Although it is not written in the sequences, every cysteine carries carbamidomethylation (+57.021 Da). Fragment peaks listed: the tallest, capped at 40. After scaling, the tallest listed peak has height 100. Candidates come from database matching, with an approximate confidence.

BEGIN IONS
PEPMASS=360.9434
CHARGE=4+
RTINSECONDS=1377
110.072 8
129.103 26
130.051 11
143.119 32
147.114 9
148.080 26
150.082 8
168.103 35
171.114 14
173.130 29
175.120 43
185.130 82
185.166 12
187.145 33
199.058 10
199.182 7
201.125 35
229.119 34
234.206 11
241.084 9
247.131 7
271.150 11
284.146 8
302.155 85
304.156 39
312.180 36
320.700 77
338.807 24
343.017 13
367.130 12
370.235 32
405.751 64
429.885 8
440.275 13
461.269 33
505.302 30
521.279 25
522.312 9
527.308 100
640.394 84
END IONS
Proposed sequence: VEEGSEAVLSKHR
Probability: 99%
Elemental formula: C60H101N19O22
Calculated monoisotopic mass: 1439.7369 Da
Mass error: +5.3 ppm
Explained intensity: 53%
Backbone bonds with an ion: 8 of 12
Measured neutral mass: 1439.744 Da
Explained peaks:
  527.308 y4
  640.394 y5
  320.700 y5 2+
  405.751 y7 2+
  175.120 y1
  312.180 y2
  201.125 a2
  229.119 b2
  461.269 y8-H2O 2+
  143.119 int(AV-CO)
  370.235 y6 2+
  148.080 y2-NH3 2+
  171.114 int(AV)
  440.275 y3
  110.072 immonium H

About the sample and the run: Organism: Homo sapiens. Peptides were generated by digestion with trypsin. Fragmented by HCD.